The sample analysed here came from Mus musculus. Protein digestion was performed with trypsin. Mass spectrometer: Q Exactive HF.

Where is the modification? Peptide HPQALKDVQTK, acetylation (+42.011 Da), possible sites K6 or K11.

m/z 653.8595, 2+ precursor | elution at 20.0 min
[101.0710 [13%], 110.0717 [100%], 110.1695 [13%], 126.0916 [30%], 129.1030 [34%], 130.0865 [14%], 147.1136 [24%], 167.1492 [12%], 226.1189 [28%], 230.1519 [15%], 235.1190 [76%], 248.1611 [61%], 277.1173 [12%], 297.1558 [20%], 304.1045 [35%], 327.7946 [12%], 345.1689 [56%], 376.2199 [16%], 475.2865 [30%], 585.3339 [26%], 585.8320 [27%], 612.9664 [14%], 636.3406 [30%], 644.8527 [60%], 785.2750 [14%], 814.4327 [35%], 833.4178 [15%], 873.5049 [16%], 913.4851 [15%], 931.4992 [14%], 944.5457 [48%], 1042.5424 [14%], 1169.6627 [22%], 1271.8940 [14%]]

The modification is placed on K6, which gives HPQALK(+42.01)DVQTK. What is seen for y(1) at 147.1136, y(2) at 248.1611 and y(4) at 475.2865 fits K6 and does not fit K11.

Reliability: 99%
Fragment assignments:
110.0717,imm(H)
235.1190,b(2)
248.1611,y(2)
644.8527,p-H2O++
345.1689,b(3)-H2O
944.5457,y(8)
814.4327,b(7)-H2O
129.1030,y(1)-H2O
475.2865,y(4)
126.0916,imm(K(ac)-NH3)
226.1189,int PQ
585.8320,y(10)++ M+1
585.3339,y(10)++
147.1136,y(1)
1169.6627,y(10)
297.1558,int PQA
376.2199,y(3)
873.5049,y(7)
913.4851,b(8)-H2O
230.1519,y(2)-H2O
931.4992,b(8)
130.0865,y(1)-NH3
1042.5424,b(9)-NH3
101.0710,imm(Q)